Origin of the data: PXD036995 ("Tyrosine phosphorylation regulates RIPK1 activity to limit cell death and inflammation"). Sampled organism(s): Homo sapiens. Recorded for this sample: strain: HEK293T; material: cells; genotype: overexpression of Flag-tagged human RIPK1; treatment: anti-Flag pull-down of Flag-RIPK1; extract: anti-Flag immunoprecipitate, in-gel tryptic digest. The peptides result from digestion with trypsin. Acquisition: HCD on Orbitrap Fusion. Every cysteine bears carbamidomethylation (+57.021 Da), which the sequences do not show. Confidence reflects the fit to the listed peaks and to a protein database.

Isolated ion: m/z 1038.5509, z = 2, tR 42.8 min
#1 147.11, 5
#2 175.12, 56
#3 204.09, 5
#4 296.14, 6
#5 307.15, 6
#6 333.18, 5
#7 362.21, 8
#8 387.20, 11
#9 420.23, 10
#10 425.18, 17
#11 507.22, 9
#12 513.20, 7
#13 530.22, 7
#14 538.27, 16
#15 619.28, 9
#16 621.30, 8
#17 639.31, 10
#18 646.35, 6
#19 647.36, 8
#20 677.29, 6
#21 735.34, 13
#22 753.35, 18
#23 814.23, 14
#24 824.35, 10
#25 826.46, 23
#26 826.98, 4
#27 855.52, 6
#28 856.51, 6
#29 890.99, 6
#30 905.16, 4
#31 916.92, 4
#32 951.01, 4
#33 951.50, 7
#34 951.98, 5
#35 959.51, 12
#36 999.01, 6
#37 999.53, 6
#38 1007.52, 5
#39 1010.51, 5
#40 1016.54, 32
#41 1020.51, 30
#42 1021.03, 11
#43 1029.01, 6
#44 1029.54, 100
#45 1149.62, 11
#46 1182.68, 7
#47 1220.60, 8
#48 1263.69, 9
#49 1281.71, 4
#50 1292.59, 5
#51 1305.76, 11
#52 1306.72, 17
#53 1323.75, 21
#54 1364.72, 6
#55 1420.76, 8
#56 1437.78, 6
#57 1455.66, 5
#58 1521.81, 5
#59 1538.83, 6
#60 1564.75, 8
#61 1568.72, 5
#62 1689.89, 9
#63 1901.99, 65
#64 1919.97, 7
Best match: GTHELTNPGIAEVTIRPDR (high)
Modified residues: none; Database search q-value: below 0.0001; Species: Homo sapiens; Neutral mass: 2075.087 Da; Order not fixed by the main ion series: G1-T2, P8-I10, A11-E12, V13-R16, P17-D18
Peak identities:
175.12	y1
296.14	b3
387.20	y3
425.18	b4
538.27	b5
621.30	b6-H2O
639.31	b6
735.34	b7-H2O
753.35	b7
826.46	y15^2+
856.51	y7
890.99	y16^2+
951.01	y17-NH3^2+
951.50	b18^2+
959.51	y17^2+
1020.51	b10
1029.54	parent-H2O^2+
1220.60	b12
1306.72	y12-NH3
1323.75	y12
1420.76	y13-NH3
1437.78	y13
1521.81	y14-NH3
1538.83	y14
1689.89	b16
1901.99	b18